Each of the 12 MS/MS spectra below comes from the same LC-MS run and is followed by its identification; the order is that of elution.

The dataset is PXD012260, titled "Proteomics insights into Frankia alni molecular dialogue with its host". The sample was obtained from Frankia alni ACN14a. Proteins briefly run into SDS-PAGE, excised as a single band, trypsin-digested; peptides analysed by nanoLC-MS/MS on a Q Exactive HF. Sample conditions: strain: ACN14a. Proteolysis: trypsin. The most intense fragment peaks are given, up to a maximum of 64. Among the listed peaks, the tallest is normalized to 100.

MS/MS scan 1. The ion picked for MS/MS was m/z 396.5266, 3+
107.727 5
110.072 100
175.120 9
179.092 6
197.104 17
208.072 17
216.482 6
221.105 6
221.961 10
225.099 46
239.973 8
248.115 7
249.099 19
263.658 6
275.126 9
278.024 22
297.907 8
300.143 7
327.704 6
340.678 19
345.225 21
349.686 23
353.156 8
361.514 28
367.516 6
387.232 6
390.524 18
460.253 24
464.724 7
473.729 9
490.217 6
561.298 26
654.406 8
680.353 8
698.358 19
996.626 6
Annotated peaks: y_1 +R 175.120, y_3 +VA 345.225, y_4 +D 460.253, y_5 +T 561.298, y_6 +H 698.358, y_6^2 349.686, y_9^3 +HQH 367.516, b_2 +SH 225.099, b_3 +Q 353.156, b_4 +H 490.217, y_6-18 680.353, y_6-18^2 340.678, y_8-17^2 473.729, a_2 197.104, precursor-18^3 390.524, int(HH) 275.126, immonium H 110.072
Sequences that fit: {"SHQHHTDVAR": "almost certain, 99%"}
Mods: none | Mass error: -1.0 ppm | Measured neutral mass: 1186.558 Da

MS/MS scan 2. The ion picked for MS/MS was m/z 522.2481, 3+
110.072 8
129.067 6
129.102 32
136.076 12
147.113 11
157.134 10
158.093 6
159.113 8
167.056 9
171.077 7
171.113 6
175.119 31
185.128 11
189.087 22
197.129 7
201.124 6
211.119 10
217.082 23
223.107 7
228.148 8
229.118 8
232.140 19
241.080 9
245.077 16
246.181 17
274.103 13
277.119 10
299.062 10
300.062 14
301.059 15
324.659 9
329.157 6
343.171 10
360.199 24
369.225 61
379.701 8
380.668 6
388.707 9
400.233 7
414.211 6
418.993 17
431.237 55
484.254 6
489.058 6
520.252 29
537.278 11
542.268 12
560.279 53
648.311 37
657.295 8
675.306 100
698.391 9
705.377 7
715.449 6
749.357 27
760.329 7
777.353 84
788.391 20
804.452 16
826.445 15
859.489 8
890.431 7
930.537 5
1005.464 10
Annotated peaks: y_1 +R 175.119, y_2 +G 232.140, y_3 +Q 360.199, y_4 +A 431.237, y_5 +E 560.279, y_6 +D 675.306, y_7 +L 788.391, b_2 +AR 228.148, b_4 +YE 520.252, b_5 +Q 648.311, b_5^2 324.659, b_6 +E 777.353, b_7 +L 890.431, b_8 +D 1005.464, y_1-17 158.093, y_3-17 343.171, y_4-17 414.211, y_5-18 542.268, y_6-18 657.295, b_2-17 211.119, b_6-17 760.329, b_6-17^2 380.668, a_6 749.357, int(LD-28) 201.124, int(DE-28) 217.082, int(LD) 229.118, int(DE) 245.077, immonium Y 136.076
Sequences that fit: {"ARYEQELDEAQGR": "almost certain, 99%"}
Mods: none | Mass error: -3.4 ppm | Measured neutral mass: 1563.722 Da

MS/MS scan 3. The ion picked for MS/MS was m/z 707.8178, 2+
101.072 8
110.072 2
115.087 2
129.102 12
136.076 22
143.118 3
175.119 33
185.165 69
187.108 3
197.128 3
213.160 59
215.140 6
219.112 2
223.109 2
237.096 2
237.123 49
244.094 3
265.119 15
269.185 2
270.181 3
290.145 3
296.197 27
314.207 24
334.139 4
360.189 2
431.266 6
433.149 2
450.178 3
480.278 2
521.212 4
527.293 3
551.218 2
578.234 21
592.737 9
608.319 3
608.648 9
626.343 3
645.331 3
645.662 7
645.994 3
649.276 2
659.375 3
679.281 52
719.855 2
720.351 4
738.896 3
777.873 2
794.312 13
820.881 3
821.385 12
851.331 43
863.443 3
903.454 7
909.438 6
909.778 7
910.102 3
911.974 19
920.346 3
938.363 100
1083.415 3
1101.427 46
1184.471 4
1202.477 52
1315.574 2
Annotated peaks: y_1 +R 175.119, y_2 +D 290.145, y_3 +C[+57.0215] 450.178, y_4 +A 521.212, y_5 +G 578.234, y_6 +T 679.281, y_7 +D 794.312, y_8 +G 851.331, y_9 +S 938.363, y_10 +Y 1101.427, y_10^2 551.218, y_11 +T 1202.477, b_2 +VL 213.160, b_3 +T 314.207, y_3-17 433.149, y_9-18 920.346, y_10-18 1083.415, y_11-18 1184.471, y_11-18^2 592.737, y_12-18^2 649.276, b_3-18 296.197, a_2 185.165, int(LT-18) 197.128, int(LT) 215.140, int(TY-28) 237.123, int(TY) 265.119, immonium Y 136.076
Sequences that fit: {"VLTYSGDTGAC[+57.0215]DR": "almost certain, 99%"}
Mods: carbamidomethylation on C11 | Mass error: +1.1 ppm | Measured neutral mass: 1413.621 Da

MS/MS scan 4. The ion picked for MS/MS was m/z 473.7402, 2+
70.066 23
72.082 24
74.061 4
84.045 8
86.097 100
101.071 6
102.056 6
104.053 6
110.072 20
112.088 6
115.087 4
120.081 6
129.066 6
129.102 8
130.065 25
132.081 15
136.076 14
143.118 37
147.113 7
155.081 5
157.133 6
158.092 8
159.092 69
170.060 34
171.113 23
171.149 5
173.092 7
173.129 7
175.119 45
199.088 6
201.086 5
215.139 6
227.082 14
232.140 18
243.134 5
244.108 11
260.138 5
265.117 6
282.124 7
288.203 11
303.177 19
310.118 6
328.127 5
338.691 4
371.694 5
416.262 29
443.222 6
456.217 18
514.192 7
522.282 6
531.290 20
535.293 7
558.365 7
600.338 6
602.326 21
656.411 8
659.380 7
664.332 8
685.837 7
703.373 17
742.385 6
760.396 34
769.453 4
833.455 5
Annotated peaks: y_1 +R 175.119, y_2 +G 232.140, y_3 +A 303.177, y_4 +L 416.262, y_5 +D 531.290, y_6 +A 602.326, y_7 +T 703.373, y_8 +G 760.396, b_2 +WG 244.108, y_1-17 158.092, y_8-18 742.385, y_8-18^2 371.694, int(AG-28) 101.071, int(AG) 129.066, int(TA-18) 155.081, int(TA) 173.092, immonium T 74.061, immonium L/I 86.097, immonium R-17 112.088, immonium W 159.092
Sequences that fit: {"WGTADLAGR": "almost certain, 99%"}
Mods: none | Mass error: -1.0 ppm | Measured neutral mass: 945.466 Da

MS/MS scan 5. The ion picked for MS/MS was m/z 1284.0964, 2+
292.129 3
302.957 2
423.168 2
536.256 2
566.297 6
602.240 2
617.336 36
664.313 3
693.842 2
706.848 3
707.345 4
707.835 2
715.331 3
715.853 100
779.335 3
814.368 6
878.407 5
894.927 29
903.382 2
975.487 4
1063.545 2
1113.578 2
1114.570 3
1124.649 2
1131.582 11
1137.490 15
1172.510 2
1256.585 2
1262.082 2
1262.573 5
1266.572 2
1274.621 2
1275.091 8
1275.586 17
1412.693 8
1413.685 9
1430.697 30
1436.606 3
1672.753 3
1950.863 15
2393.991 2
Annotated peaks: y_5 617.336, y_9 975.487, y_10 +R 1131.582, y_13 +PSD 1430.697, y_13^2 715.853, y_17^2 894.927, b_3 +AYG 292.129, b_4 +M 423.168, b_5 +L 536.256, b_7 +GA 664.313, b_8 +D 779.335, b_9 +V 878.407, b_12 +SGD 1137.490, b_15 +PSD 1436.606, b_20 1950.863, y_6-17 715.331, y_10-18 1113.578, y_10-17 1114.570, y_13-18 1412.693, y_13-17 1413.685, y_13-18^2 706.848, y_13-17^2 707.345, y_16-17 1672.753, precursor-18^2 1275.091, precursor-17^2 1275.586
Sequences that fit: {"AYGMLGADVSGDPSDRTAADNQTVR": "highly likely, 90%"}
Mods: none | Mass error: +2.5 ppm | Measured neutral mass: 2566.178 Da

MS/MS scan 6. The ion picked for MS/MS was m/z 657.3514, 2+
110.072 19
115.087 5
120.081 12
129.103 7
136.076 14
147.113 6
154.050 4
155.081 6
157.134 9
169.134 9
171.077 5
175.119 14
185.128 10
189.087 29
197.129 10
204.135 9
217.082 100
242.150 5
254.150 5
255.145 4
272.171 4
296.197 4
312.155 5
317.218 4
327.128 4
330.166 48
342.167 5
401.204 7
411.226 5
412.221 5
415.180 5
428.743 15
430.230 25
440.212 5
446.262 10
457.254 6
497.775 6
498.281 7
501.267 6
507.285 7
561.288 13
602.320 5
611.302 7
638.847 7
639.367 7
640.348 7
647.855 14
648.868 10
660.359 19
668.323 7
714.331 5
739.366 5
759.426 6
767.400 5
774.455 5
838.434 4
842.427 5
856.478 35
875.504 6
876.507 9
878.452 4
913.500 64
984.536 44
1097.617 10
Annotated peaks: y_1 +K 147.113, y_3 +AV 317.218, y_4 +E 446.262, y_5 +D 561.288, y_6 +V 660.359, y_7 +V 759.426, y_8 +P 856.478, y_8^2 428.743, y_9 +G 913.500, y_9^2 457.254, y_10 +A 984.536, y_11 +L 1097.617, b_2 +SE 217.082, b_3 +L 330.166, b_4 +A 401.204, y_1-18 129.103, b_3-18 312.155, b_5-18 440.212, a_2 189.087, int(GP) 155.081, int(LA-28) 157.134, int(PV-28) 169.134, int(LA) 185.128, int(PV) 197.129, int(LAG) 242.150, int(GPV) 254.150, int(PVV) 296.197, int(PVVD) 411.226, int(VDEA) 415.180, int(PVVDEA) 611.302
Sequences that fit: {"SELAGPVVDEAVK": "almost certain, 99%"}
Mods: none | Mass error: +0.6 ppm | Measured neutral mass: 1312.688 Da

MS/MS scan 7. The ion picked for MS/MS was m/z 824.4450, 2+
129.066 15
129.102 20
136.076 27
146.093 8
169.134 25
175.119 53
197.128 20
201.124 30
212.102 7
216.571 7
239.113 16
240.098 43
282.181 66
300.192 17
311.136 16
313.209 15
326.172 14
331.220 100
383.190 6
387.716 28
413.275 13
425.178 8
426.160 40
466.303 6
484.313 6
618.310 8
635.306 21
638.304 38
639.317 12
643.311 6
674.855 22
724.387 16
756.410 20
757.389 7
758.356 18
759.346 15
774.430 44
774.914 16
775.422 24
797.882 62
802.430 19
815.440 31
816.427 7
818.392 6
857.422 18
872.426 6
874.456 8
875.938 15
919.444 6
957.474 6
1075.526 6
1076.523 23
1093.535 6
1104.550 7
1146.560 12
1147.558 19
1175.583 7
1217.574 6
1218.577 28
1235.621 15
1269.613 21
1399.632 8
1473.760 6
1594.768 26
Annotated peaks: y_1 +R 175.119, y_2 +R 331.220, y_6 774.430, y_9 +GFD 1093.535, y_11 +AA 1235.621, y_11^2 618.310, y_12^2 +I 674.855, y_13^2 +V 724.387, y_14^2 +T 774.914, b_2 +VT 201.124, b_3 +V 300.192, b_4 +I 413.275, b_5 +A 484.313, b_9 874.456, b_14 1473.760, y_2-18 313.209, y_6-18 756.410, y_6-17 757.389, y_7-17 872.426, y_9-18 1075.526, y_9-17 1076.523, y_10-18 1146.560, y_10-17 1147.558, y_11-17 1218.577, b_3-18 282.181, b_5-18 466.303, precursor-18^2 815.440, int(AG) 129.066, y_14^2 isotope 775.422
Sequences that fit: {"VTVIAAGFDTVQDRR": "almost certain, 99%"}
Mods: none | Mass error: +0.9 ppm | Measured neutral mass: 1646.875 Da

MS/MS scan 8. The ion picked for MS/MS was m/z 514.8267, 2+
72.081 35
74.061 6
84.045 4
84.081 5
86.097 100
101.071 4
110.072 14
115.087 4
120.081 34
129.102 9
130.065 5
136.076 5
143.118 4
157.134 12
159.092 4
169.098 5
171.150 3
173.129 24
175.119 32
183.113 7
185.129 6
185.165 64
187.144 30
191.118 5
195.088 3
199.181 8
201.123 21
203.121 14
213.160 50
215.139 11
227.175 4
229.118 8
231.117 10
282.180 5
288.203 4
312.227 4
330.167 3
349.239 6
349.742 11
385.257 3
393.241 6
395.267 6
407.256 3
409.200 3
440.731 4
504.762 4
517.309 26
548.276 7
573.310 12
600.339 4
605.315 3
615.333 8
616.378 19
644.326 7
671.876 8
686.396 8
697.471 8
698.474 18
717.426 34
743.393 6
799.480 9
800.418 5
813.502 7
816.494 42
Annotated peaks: y_1 +R 175.119, y_2 +L 288.203, y_5 +GTA 517.309, y_6 +V 616.378, y_7 +T 717.426, y_8 +V 816.494, b_2 +IV 213.160, b_3 +V 312.227, b_4-18 395.267, a_2 185.165, int(AL-28) 157.134, int(VT-28) 173.129, int(VT-18) 183.113, int(AL) 185.129, int(VT) 201.123, immonium V 72.081, immonium T 74.061, immonium L/I 86.097
Sequences that fit: {"IVVTVGTALR": "almost certain, 99%"}
Mods: none | Mass error: -0.1 ppm | Measured neutral mass: 1027.639 Da

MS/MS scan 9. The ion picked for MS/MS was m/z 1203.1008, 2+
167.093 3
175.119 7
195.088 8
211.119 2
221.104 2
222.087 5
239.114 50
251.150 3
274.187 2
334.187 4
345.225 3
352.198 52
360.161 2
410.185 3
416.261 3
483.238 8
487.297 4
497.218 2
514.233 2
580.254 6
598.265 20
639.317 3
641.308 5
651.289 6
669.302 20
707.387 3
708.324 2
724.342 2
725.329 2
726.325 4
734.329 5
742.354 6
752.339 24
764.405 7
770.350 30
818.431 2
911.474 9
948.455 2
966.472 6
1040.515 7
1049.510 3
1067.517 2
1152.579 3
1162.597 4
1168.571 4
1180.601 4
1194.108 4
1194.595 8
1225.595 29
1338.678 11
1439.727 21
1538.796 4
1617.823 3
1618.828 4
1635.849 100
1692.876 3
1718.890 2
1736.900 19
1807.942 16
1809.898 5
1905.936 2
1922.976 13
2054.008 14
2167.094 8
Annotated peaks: y_1 +R 175.119, y_2 +V 274.187, y_3 +A 345.225, y_4 +A 416.261, y_5 +A 487.297, y_7 +GY 707.387, y_8 +G 764.405, y_9 +F 911.474, y_10 +E 1040.515, y_11 +Q 1168.571, y_12 +G 1225.595, y_13 +L 1338.678, y_14 +T 1439.727, y_15 +V 1538.796, y_16 +P 1635.849, y_16^2 818.431, y_17 +T 1736.900, y_18 +A 1807.942, y_19 +D 1922.976, y_20 +M 2054.008, y_21 +L 2167.094, y_22^2 +H 1152.579, b_2 +TH 239.114, b_3 +L 352.198, b_4 +M 483.238, b_5 +D 598.265, b_6 +A 669.302, b_7 +T 770.350, b_9 +PV 966.472, b_10 +T 1067.517, b_11 +L 1180.601, y_16-17 1618.828, y_17-18 1718.890, y_19-17 1905.936, b_2-18 221.104, b_3-18 334.187, b_5-18 580.254, b_6-18 651.289, b_7-18 752.339, b_9-18 948.455, b_10-18 1049.510, b_11-18 1162.597, a_2 211.119, a_6 641.308, a_7 742.354, precursor-17^2 1194.595, int(HL) 251.150, int(LMD) 360.161, int(HLMD) 497.218
Sequences that fit: {"THLMDATPVTLGQEFGGYAAAVR": "almost certain, 99%"}
Mods: none | Mass error: +1.0 ppm | Measured neutral mass: 2404.187 Da

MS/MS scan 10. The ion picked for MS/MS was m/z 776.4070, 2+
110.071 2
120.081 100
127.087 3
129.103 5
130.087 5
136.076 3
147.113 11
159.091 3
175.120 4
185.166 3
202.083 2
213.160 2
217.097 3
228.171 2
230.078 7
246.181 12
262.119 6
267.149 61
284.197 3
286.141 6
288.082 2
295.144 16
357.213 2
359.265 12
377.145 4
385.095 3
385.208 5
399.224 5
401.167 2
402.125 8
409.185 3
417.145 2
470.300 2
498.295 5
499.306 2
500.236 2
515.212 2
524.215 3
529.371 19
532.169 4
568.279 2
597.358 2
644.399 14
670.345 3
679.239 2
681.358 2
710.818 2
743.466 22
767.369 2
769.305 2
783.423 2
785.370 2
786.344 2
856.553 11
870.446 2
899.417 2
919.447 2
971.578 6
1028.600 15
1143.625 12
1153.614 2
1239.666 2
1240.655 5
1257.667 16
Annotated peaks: y_1 +K 147.113, y_2 +V 246.181, y_3 +I 359.265, y_5 +GI 529.371, y_6 +D 644.399, y_7 +V 743.466, y_8 +I 856.553, y_9 +D 971.578, y_10 +G 1028.600, y_11 +D 1143.625, y_12 +N 1257.667, b_2 +FF 295.144, b_3 +N 409.185, b_4 +D 524.215, y_1-18 129.103, y_1-17 130.087, y_2-18 228.171, y_12-18 1239.666, b_6-17 679.239, a_2 267.149, int(IV-28) 185.166, int(ND-28) 202.083, int(IV) 213.160, int(ND) 230.078, int(FN) 262.119, int(GII) 284.197, int(GDI) 286.141, int(DGD) 288.082, int(FND) 377.145, int(GDIV) 385.208, int(DGII) 399.224, int(DGDI) 401.167, int(NDGD) 402.125, immonium F 120.081
Sequences that fit: {"FFNDGDIVDGIIVK": "almost certain, 99%"}
Mods: none | Mass error: +0.9 ppm | Measured neutral mass: 1550.799 Da

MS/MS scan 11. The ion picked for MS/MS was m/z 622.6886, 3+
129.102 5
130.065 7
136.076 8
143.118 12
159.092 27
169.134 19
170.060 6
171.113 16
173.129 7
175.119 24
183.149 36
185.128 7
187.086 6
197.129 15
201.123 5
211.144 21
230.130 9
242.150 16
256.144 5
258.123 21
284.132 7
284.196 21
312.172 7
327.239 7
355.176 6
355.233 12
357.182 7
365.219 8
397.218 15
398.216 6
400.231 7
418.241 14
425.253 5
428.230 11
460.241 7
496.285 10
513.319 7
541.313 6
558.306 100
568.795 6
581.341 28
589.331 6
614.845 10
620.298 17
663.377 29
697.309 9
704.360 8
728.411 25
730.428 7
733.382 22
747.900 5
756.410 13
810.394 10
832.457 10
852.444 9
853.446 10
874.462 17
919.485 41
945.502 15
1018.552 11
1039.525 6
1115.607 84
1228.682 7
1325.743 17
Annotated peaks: y_1 +R 175.119, y_3 +KD 418.241, y_5 +SD 620.298, y_6 +I 733.382, y_7 +V 832.457, y_8 +S 919.485, y_8^2 460.241, y_9 +V 1018.552, y_10 +P 1115.607, y_10^2 558.306, y_11 +L 1228.682, y_11^2 614.845, y_12 +P 1325.743, y_12^2 663.377, y_13^2 +W 756.410, b_2 +LG 171.113, b_3 +I 284.196, b_4 +A 355.233, b_5 +W 541.313, y_3-18 400.231, y_13-17^2 747.900, a_2 143.118, a_4 327.239, a_5 513.319, int(PV-28) 169.134, int(IS-28) 173.129, int(PL-28) 183.149, int(IA) 185.128, int(PV) 197.129, int(IS) 201.123, int(PL) 211.144, int(AW-28) 230.130, int(GIA) 242.150, int(AW) 258.123, int(AWP) 355.176, int(GIAW) 428.230, immonium W 159.092
Sequences that fit: {"LGIAWPLPVSVISDKDR": "almost certain, 99%"}
Mods: none | Mass error: +1.5 ppm | Measured neutral mass: 1865.044 Da

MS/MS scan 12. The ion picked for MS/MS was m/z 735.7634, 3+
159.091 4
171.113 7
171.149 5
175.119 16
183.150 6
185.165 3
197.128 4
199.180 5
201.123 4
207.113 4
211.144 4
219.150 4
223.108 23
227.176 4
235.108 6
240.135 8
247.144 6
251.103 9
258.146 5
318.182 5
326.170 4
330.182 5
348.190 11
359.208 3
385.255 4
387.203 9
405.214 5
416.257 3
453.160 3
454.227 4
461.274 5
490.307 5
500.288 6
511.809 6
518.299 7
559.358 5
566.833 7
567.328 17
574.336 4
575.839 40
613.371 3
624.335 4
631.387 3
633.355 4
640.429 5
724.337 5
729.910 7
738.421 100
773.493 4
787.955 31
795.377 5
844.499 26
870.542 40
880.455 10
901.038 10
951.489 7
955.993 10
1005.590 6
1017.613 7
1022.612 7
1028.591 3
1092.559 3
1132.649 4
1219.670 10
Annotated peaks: y_1 +R 175.119, y_3 +PI 385.255, y_5 +VR 640.429, y_9 1022.612, y_9^2 511.809, y_10^2 +Q 575.839, y_11^2 +D 633.355, y_13^2 +PL 738.421, y_14^2 +V 787.955, y_15^2 +L 844.499, y_16^2 +L 901.038, b_2 +GL 171.113, b_3 +S 258.146, b_4 +F 405.214, b_5 +L 518.299, b_6 +L 631.387, y_9-17 1005.590, y_10-18^2 566.833, y_10-17^2 567.328, y_13-17^2 729.910, b_3-18 240.135, b_4-18 387.203, b_5-18 500.288, b_6-18 613.371, a_5 490.307, int(PL-28) 183.150, int(VP) 197.128, int(LL-28) 199.180, int(LS) 201.123, int(SF-28) 207.113, int(PL) 211.144, int(LL) 227.176, int(SF) 235.108, int(PLD) 326.170, int(PLDQ) 454.227
Sequences that fit: {"GLSFLLVPLDQPGVEVRPIR": "almost certain, 99%"}
Mods: none | Mass error: +0.1 ppm | Measured neutral mass: 2204.268 Da
Further peaks fit a co-eluting peptide: VFALAGVTAFNYAGAQYINSK (3+), giving b_2 247.144, b_3 318.182, y_3 348.190, y_4 461.274, y_5 624.335, y_8 880.455, y_9 951.489